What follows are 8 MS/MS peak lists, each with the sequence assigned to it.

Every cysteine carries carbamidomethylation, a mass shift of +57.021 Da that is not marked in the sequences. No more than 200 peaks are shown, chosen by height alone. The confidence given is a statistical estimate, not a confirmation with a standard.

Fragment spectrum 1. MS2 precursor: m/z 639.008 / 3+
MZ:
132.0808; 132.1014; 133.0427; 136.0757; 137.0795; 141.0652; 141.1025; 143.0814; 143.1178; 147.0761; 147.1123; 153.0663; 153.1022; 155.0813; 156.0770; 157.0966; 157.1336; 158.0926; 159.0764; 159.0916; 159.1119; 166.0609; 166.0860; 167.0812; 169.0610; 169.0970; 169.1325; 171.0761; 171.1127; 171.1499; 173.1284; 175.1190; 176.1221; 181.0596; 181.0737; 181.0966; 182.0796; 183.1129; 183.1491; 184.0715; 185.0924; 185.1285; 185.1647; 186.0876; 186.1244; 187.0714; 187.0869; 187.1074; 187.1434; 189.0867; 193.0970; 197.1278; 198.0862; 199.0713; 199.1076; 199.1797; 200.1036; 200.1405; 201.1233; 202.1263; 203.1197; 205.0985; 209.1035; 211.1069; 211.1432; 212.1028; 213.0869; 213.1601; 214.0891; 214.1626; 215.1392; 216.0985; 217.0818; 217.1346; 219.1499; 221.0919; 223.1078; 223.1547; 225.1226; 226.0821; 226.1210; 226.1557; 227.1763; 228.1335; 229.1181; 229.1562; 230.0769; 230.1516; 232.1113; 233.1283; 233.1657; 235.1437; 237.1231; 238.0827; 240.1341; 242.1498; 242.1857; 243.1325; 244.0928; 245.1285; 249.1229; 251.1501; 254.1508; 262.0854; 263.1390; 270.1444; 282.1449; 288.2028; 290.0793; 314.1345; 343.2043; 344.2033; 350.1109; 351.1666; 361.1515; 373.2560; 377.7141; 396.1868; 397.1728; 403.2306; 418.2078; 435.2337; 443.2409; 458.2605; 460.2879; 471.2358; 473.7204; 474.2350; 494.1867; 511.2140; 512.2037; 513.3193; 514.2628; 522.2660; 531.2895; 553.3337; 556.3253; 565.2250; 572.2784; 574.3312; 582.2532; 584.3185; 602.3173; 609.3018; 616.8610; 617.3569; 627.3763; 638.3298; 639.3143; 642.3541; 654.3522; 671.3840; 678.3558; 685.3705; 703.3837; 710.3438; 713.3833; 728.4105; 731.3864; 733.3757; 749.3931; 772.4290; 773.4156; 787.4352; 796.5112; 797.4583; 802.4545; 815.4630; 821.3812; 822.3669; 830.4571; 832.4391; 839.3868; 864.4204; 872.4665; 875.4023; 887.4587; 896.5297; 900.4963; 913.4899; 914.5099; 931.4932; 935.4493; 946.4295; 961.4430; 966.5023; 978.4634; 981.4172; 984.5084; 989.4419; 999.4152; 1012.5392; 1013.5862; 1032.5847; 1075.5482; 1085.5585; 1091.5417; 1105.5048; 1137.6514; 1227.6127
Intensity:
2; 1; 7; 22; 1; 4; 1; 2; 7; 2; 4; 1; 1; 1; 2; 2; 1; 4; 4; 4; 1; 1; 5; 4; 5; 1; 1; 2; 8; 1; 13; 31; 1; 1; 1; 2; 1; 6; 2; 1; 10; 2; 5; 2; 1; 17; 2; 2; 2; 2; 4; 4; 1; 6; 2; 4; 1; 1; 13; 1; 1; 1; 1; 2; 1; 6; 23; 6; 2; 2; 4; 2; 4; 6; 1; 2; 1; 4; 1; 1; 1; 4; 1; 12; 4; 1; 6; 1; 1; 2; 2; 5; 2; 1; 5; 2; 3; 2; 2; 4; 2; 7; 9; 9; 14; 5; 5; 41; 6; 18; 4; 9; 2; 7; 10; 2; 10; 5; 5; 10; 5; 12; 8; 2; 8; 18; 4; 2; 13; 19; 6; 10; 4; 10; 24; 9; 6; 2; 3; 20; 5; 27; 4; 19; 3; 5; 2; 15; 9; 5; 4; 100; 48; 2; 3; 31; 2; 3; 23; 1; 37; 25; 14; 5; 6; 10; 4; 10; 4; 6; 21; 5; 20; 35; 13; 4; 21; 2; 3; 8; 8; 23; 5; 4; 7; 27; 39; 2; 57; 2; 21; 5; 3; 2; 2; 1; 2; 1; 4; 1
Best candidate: GYLHIFVTPDTPNSVVR
Certainty: confident
Marked peaks: 136.0757: Imm-Y, 137.0795: Imm-Y+i, 158.0926: y1-NH3, 175.1190: y1, 176.1221: y1+i, 193.0970: a2, 221.0919: b2, 314.1345: int TPD, 373.2560: y3, 377.7141: y7-H2O^2, 443.2409: a4, 460.2879: y4, 471.2358: b4, 556.3253: y5-H2O, 574.3312: y5, 584.3185: b5, 654.3522: y6-NH3, 671.3840: y6, 713.3833: b6-H2O, 731.3864: b6, 772.4290: y7, 830.4571: b7, 887.4587: y8, 913.4899: b8-H2O, 966.5023: y9-H2O, 984.5084: y9, 1085.5585: y10

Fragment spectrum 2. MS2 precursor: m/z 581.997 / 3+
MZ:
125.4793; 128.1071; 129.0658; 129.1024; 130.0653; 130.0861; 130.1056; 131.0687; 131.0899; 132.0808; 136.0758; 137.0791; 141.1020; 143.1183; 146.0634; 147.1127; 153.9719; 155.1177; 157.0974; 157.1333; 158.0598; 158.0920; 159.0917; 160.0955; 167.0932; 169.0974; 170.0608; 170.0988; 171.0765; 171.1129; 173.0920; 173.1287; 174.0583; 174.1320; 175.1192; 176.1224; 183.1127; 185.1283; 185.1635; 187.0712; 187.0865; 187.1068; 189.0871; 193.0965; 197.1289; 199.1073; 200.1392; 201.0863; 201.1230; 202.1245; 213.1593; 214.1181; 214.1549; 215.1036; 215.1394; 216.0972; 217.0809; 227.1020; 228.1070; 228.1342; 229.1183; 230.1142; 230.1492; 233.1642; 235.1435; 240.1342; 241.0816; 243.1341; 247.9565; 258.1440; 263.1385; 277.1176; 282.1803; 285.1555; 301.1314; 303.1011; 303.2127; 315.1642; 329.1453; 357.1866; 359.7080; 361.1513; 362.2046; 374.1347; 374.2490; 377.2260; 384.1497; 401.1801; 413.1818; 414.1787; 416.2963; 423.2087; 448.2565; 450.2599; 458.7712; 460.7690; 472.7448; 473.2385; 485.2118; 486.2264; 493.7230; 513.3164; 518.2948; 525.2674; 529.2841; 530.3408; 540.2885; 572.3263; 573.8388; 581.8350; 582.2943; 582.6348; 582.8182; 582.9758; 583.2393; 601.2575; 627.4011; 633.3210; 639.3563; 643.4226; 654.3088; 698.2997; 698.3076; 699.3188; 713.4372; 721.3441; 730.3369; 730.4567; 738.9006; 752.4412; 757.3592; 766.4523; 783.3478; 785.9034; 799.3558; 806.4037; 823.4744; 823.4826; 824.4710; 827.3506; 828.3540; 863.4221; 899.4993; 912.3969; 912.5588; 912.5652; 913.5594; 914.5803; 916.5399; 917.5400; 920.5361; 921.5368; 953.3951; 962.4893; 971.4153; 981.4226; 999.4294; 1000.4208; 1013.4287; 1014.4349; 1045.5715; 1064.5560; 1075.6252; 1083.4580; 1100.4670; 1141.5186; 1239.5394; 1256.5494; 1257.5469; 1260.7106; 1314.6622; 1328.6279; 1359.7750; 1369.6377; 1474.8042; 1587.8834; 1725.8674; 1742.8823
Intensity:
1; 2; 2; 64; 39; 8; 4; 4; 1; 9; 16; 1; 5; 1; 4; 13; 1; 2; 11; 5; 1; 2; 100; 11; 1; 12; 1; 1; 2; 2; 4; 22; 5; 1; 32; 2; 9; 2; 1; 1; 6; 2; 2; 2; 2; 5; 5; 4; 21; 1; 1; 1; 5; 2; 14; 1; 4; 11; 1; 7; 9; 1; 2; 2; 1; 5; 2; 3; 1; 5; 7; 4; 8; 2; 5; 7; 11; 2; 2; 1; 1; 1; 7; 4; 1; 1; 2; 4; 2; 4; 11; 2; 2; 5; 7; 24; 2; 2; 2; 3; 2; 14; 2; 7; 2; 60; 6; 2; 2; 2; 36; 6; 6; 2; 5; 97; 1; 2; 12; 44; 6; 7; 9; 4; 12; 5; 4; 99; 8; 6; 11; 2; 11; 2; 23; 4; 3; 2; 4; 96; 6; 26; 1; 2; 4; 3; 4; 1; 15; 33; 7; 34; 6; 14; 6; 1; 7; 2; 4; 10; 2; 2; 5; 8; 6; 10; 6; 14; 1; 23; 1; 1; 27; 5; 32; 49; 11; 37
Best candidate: GVLDVNAYPRPSVTKK
Certainty: probable
Marked peaks: 129.1024: a2, 130.0861: y1-NH3, 130.1056: a2+i, 131.0899: y1-NH3+i, 136.0758: Imm-Y, 137.0791: Imm-Y+i, 147.1127: y1, 157.0974: b2, 573.8388: y10^2, 912.5652: y8, 1075.6252: y9, 1260.7106: y11, 1359.7750: y12, 1474.8042: y13, 1587.8834: y14

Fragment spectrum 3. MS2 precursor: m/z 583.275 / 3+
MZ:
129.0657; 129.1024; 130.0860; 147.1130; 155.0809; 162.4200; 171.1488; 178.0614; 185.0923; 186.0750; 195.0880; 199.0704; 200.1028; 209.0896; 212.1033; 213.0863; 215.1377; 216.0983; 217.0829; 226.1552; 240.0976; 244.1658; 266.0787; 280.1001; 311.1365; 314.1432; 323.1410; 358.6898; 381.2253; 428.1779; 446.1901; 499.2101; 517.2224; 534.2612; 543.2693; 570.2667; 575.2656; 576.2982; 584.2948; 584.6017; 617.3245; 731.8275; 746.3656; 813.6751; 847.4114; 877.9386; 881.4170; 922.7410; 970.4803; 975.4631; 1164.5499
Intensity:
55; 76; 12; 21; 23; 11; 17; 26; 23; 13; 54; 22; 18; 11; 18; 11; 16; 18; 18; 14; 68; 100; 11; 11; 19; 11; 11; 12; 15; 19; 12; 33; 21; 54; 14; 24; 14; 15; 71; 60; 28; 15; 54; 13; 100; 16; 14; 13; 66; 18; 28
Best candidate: QTSEAQQQTETNSAPK
Certainty: confident
Marked peaks: 129.1024: y1-H2O, 130.0860: y1-NH3, 147.1130: y1, 212.1033: b2-H2O, 213.0863: b2-NH3, 226.1552: y2-H2O, 244.1658: y2, 428.1779: b4-H2O, 446.1901: b4, 499.2101: b5-H2O, 517.2224: b5, 543.2693: y10-H2O^2, 617.3245: y6, 746.3656: y7, 847.4114: y8, 975.4631: y9

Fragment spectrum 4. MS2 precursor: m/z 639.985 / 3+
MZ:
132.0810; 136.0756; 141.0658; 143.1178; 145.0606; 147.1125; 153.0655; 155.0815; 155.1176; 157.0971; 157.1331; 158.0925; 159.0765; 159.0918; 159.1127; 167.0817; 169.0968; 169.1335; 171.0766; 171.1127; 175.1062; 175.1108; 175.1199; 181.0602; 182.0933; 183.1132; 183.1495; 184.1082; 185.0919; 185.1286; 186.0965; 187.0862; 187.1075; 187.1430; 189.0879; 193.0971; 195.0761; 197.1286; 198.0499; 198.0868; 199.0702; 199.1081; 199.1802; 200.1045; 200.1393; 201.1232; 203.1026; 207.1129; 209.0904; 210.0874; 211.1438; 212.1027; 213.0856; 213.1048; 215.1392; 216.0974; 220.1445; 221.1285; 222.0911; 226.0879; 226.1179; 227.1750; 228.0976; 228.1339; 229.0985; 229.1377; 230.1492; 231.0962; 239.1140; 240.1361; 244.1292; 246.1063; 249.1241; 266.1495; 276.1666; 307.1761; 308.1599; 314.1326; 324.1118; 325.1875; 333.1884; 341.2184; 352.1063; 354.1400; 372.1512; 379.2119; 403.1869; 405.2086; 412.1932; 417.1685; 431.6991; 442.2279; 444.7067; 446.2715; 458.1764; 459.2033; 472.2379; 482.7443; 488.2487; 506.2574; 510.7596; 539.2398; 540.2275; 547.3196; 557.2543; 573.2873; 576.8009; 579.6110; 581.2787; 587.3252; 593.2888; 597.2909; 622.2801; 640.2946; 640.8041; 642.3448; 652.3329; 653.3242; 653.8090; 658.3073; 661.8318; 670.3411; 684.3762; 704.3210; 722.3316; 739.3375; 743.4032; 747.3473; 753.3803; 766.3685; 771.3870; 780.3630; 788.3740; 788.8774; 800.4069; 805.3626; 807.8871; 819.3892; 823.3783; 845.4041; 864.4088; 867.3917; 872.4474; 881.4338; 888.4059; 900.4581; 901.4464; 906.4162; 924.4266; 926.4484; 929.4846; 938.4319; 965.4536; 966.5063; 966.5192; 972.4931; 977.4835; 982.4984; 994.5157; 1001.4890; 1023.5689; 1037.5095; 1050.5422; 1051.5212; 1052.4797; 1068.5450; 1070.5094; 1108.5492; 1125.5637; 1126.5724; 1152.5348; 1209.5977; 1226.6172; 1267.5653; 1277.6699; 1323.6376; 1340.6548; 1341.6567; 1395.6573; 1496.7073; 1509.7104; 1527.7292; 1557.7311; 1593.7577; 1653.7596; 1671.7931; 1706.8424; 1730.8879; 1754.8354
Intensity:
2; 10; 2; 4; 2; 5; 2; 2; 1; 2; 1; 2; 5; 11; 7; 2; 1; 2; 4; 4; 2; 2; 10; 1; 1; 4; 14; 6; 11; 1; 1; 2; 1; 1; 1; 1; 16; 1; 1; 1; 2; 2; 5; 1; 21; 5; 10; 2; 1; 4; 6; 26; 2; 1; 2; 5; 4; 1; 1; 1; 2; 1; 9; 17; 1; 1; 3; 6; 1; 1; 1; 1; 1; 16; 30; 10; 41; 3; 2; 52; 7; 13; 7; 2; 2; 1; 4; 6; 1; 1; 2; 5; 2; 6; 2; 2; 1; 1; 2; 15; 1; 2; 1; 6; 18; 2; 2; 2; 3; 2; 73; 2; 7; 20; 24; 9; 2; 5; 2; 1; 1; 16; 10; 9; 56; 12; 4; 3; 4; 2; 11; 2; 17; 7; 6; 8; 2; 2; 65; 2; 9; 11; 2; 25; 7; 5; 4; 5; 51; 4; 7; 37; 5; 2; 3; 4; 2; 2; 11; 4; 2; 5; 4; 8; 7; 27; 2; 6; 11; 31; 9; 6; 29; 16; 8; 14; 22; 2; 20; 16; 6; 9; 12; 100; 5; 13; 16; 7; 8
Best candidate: NPLPTKDDITTESTETR
Certainty: confident
Marked peaks: 158.0925: y1-NH3, 171.0766: int ST-H2O, 171.1127: int PT-CO, 175.1062: int TT-CO, 175.1199: y1, 183.1495: int PL-CO, 184.1082: a2, 185.0919: int TT-H2O, 186.0965: int TT-H2O+i, 187.1430: int IT-CO, 189.0879: int ST, 195.0761: b2-NH3, 197.1286: int IT-H2O, 199.1081: int PT, 203.1026: int TT, 211.1438: int PL, 212.1027: b2, 213.0856: int TE-H2O, 213.1048: b2+i, 215.1392: int IT, 230.1492: int TK, 231.0962: int TE, 244.1292: int KD, 276.1666: y2, 307.1761: b3-H2O, 308.1599: b3-NH3, 325.1875: b3, 403.1869: y7-H2O^2, 405.2086: y3, 412.1932: y7^2, 442.2279: int PTKD, 472.2379: int KDDI, 488.2487: y4-H2O, 506.2574: y4, 557.2543: int PTKDD, 593.2888: y5, 670.3411: int PTKDDI, 704.3210: y6-H2O, 722.3316: y6, 788.3740: y14-H2O^2, 788.8774: y14-H2O^2+i, 805.3626: y7-H2O, 823.3783: y7, 845.4041: y15-NH3^2, 864.4088: b8-NH3, 881.4338: b8, 906.4162: y8-H2O, 924.4266: y8, 966.5192: a9, 977.4835: b9-NH3, 994.5157: b9, 1037.5095: y9, 1152.5348: y10, 1267.5653: y11, 1395.6573: y12, 1496.7073: y13, 1593.7577: y14, 1706.8424: y15

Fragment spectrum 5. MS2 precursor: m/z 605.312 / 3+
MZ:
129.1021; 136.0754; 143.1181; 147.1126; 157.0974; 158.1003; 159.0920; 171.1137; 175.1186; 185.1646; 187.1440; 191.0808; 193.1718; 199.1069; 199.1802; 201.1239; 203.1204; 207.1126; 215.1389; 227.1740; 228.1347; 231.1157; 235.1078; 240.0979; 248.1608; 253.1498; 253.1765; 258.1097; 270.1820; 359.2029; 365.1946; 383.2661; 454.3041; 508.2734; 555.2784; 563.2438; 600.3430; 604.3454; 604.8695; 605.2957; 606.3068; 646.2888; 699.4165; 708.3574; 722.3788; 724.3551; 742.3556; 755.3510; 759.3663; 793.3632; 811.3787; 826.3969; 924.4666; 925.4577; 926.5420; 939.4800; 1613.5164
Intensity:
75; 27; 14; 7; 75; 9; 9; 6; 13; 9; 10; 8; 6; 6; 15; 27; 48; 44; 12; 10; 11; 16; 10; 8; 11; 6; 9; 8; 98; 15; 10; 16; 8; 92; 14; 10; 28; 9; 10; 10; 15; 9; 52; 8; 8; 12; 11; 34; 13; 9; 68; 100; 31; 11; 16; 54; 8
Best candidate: SFEQALTILSTDPYTK
Certainty: confident
Marked peaks: 129.1021: y1-H2O, 136.0754: Imm-Y, 147.1126: y1, 207.1126: a2, 235.1078: b2, 248.1608: y2, 508.2734: y4, 563.2438: b5, 724.3551: y6, 759.3663: b7-H2O, 793.3632: y7-H2O, 811.3787: y7, 924.4666: y8

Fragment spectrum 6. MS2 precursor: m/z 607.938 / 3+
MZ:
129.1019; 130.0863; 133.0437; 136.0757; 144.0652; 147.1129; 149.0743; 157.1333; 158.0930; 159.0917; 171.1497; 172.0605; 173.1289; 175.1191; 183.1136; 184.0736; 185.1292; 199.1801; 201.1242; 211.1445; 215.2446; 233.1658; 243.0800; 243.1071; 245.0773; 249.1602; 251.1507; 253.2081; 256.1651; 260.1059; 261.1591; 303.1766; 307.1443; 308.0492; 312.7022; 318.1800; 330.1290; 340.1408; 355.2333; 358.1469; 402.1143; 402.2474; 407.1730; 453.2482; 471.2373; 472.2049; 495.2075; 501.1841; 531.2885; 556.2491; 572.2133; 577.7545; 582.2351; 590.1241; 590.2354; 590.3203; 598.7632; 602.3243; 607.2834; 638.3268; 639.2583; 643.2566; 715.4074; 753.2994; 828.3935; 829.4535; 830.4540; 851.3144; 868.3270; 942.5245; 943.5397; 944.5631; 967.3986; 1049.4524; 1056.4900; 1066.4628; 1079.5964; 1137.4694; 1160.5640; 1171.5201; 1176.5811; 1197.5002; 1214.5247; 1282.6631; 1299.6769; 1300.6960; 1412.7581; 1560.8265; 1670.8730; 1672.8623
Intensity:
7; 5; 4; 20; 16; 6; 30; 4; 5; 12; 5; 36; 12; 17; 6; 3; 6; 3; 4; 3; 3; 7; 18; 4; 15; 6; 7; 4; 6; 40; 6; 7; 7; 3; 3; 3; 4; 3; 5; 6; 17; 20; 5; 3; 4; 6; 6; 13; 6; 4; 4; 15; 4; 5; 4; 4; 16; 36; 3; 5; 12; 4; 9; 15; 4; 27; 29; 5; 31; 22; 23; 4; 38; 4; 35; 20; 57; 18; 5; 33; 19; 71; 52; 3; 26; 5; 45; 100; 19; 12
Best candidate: (+42.01)-EDDVAALVVDNGSGMCK
Certainty: confident
Marked peaks: 129.1019: y1-H2O, 130.0863: y1-NH3, 133.0437: Imm-C(cam), 144.0652: a1, 147.1129: y1, 172.0605: b1, 307.1443: y2, 402.1143: b3, 495.2075: y4, 501.1841: b4, 572.2133: b5, 582.2351: y5, 639.2583: y6, 643.2566: b6, 753.2994: y7, 868.3270: y8, 967.3986: y9, 1049.4524: y10-NH3, 1066.4628: y10

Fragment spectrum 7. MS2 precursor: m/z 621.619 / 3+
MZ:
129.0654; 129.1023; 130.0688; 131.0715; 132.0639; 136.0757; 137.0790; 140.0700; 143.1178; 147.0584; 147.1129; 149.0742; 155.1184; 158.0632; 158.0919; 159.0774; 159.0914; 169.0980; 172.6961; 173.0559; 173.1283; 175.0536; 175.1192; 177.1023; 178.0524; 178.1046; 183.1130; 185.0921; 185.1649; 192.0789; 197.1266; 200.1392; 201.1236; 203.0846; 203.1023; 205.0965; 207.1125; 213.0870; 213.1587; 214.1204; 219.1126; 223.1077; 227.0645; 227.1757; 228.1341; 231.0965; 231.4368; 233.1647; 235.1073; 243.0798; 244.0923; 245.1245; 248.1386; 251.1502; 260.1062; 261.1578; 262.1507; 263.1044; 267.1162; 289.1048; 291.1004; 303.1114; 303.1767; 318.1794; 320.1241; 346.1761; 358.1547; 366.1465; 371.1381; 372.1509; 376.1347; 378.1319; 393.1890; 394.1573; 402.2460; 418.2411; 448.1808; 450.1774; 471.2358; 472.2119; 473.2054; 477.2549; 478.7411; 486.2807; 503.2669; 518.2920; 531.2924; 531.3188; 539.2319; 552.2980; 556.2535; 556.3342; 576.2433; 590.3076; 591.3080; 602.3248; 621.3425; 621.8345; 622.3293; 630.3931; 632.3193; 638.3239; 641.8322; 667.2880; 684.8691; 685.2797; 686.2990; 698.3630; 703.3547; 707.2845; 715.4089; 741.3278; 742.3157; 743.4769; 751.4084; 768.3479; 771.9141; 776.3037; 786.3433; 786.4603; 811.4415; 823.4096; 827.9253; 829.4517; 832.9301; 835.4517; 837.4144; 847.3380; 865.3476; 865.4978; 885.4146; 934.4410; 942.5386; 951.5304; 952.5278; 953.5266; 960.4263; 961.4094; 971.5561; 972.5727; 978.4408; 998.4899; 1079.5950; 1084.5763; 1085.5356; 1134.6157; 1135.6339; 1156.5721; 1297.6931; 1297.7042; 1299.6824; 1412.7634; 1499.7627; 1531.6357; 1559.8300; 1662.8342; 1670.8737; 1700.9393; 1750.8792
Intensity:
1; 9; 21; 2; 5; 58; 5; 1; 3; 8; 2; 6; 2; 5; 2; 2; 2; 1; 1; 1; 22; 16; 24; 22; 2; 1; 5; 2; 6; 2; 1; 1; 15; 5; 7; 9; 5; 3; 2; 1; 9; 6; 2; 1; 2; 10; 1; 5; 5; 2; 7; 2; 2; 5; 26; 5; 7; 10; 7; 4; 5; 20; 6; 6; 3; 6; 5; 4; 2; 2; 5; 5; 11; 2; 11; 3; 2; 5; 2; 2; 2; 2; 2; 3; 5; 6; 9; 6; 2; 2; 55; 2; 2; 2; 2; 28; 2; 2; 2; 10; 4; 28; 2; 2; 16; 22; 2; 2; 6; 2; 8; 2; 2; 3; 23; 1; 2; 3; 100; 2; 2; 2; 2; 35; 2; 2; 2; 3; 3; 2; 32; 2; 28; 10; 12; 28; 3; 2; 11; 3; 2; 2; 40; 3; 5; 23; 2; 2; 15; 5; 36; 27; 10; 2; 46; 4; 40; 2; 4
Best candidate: GFDQQMASLVTEYMSR
Certainty: confident
Marked peaks: 136.0757: Imm-Y, 137.0790: Imm-Y+i, 158.0919: y1-NH3, 175.1192: y1, 177.1023: a2, 178.1046: a2+i, 205.0965: b2, 245.1245: y2-NH3, 262.1507: y2, 320.1241: b3, 372.1509: int DQQ, 393.1890: y3, 448.1808: b4, 539.2319: y4-NH3, 556.2535: y4, 576.2433: b5, 667.2880: y5-H2O, 707.2845: b6, 768.3479: y6-H2O, 786.3433: y6, 847.3380: b8-H2O, 865.3476: b8, 885.4146: y7, 960.4263: b9-H2O, 961.4094: b9-NH3, 978.4408: b9, 998.4899: y8, 1085.5356: y9, 1156.5721: y10

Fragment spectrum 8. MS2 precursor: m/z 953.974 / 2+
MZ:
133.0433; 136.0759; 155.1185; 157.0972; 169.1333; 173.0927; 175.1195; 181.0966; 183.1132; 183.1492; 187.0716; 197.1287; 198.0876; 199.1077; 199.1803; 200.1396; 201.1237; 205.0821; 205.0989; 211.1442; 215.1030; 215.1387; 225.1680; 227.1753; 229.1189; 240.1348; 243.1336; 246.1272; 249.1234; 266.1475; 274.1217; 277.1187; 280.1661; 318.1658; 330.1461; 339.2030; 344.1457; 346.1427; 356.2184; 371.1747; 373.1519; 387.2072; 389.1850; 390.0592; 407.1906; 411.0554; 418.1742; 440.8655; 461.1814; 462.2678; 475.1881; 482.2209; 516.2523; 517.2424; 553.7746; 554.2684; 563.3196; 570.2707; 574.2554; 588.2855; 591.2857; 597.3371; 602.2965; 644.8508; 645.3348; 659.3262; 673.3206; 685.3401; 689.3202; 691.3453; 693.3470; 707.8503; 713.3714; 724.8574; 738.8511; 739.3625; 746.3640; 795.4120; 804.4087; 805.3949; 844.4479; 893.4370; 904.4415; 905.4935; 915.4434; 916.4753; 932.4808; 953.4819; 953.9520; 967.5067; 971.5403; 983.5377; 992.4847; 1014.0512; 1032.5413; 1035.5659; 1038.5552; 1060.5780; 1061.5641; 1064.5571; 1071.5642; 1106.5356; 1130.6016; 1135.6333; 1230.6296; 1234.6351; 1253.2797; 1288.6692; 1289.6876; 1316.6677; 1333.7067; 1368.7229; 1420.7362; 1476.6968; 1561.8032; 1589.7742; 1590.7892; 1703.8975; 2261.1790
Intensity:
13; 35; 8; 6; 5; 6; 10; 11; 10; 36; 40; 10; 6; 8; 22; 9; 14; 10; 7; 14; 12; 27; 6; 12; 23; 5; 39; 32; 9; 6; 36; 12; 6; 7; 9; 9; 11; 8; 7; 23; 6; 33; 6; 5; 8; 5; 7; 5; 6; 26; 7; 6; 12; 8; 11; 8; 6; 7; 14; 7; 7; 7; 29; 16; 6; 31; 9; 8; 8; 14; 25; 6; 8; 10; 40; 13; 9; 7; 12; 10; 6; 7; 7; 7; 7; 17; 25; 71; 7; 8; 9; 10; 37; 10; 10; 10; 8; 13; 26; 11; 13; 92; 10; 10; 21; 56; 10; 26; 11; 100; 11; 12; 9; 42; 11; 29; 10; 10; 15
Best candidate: VDLDMVYRNPICLLEG
Certainty: confident
Marked peaks: 133.0433: Imm-C(cam), 136.0759: Imm-Y, 187.0716: y2-H2O, 205.0821: y2, 215.1030: b2, 318.1658: y3, 344.1457: int DLD, 346.1427: int DMV, 356.2184: int LLE, 371.1747: int PIC, 387.2072: int ICL, 475.1881: int DLDM, 516.2523: int CLLE, 553.7746: b9^2, 574.2554: b5, 591.2857: y5, 602.2965: b10^2, 673.3206: b6, 738.8511: b12^2, 904.4415: y15^2, 915.4434: y8, 916.4753: b15^2, 992.4847: b8, 1071.5642: y9, 1106.5356: b9, 1234.6351: y10, 1288.6692: a11, 1316.6677: b11, 1333.7067: y11, 1476.6968: b12, 1589.7742: b13, 1590.7892: b13+i

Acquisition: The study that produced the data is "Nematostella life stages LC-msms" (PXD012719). Sample origin: Nematostella vectensis. Digested with trypsin. MS/MS acquired on Q Exactive. Fragment m/z values are singly charged equivalents where a charge could be assigned, and as recorded otherwise.